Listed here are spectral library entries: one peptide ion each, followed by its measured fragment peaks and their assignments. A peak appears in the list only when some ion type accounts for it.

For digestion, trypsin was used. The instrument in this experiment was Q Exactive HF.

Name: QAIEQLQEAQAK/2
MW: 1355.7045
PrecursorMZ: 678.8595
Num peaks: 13
129.103 100 y1-H2O
130.086 23 y1-NH3
147.112 31 y1
172.108 45 a2
182.091 41 b2-H2O
200.103 53 b2
218.150 49 y2
258.109 22 EQ internal
296.158 47 b3-NH3
371.193 29 IEQ internal
417.247 28 y4
674.350 21 y6
787.422 32 y7
Estimated probability: 0.99

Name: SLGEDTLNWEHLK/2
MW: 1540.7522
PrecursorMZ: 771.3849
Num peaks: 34
129.102 17 y1-H2O
130.086 10 y1-NH3
147.112 11 y1
159.077 8 GE-CO internal
159.092 7 imm. W
173.128 100 a2
187.071 14 GE internal
200.139 3 LN-CO internal
201.124 23 b2
217.082 7 DT internal
223.155 6 HL-CO internal
228.134 4 LN internal
249.097 3 EH-H2O internal
251.150 13 HL internal
258.144 14 b3
260.196 7 y2
267.108 6 EH internal
301.127 3 NW internal
302.098 7 GED internal
380.192 4 EHL internal
397.257 22 y3
403.146 6 GEDT internal
453.190 4 WEH internal
508.287 5 y4-H2O
526.300 6 y4
567.232 6 NWEH internal
712.371 13 y5
809.394 4 y6-NH3
826.424 14 y6
922.470 4 y7-NH3
939.496 4 y7
1040.536 6 y8
1155.577 6 y9
1341.641 4 y11
Estimated probability: 0.99

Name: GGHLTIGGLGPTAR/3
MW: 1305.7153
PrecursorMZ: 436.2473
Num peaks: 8
175.119 70 y1
246.154 19 y2
252.108 36 b3
347.203 37 y3
444.256 45 y4
448.230 30 b5-H2O
466.242 20 b5
501.280 100 y5
Estimated probability: 0.99

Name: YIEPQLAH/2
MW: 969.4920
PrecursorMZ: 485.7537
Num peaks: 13
136.076 100 imm. Y
156.077 37 y1
226.118 17 y4-NH3^2
227.115 15 y2
249.160 57 a2
277.155 10 b2
339.201 13 PQL internal
340.196 5 y3
410.237 6 PQLA internal
451.231 4 y4-NH3
468.250 4 y4
565.307 14 y5
676.337 9 y6-H2O
Estimated probability: 0.99